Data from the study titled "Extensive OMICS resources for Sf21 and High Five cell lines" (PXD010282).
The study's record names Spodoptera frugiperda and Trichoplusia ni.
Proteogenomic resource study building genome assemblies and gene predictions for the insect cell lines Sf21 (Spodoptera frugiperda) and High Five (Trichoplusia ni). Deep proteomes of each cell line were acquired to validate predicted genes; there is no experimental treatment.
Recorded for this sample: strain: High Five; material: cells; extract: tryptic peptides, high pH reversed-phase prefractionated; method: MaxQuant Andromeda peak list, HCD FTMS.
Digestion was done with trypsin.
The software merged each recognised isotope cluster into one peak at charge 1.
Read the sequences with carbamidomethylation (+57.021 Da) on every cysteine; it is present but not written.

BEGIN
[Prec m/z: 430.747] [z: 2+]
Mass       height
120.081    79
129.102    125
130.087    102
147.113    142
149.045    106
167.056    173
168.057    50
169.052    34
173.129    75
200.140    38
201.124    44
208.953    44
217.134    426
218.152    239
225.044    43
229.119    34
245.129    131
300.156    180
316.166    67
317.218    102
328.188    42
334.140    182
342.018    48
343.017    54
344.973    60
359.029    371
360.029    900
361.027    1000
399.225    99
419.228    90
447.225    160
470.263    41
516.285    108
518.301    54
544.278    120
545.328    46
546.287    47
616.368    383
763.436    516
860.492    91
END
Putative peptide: PFADLVAK
Est. probability: 99%
Close rivals: none in contention
Formula: C41H65N9O11; Observed mass: 859.479 Da
Fragment annotation: [(147.113, "y1"), (218.152, "y2"), (317.218, "y3"), (545.328, "y5"), (616.368, "y6"), (763.436, "y7"), (245.129, "b2"), (316.166, "b3"), (544.278, "b5"), (129.102, "y1-H2O"), (130.087, "y1-NH3"), (200.140, "y2-H2O"), (201.124, "y2-NH3"), (217.134, "a2"), (516.285, "a5"), (860.492, "parent"), (300.156, "ADL internal"), (328.188, "DLV internal"), (334.140, "FAD internal"), (399.225, "ADLV internal"), (447.225, "FADL internal"), (120.081, "Imm-F")]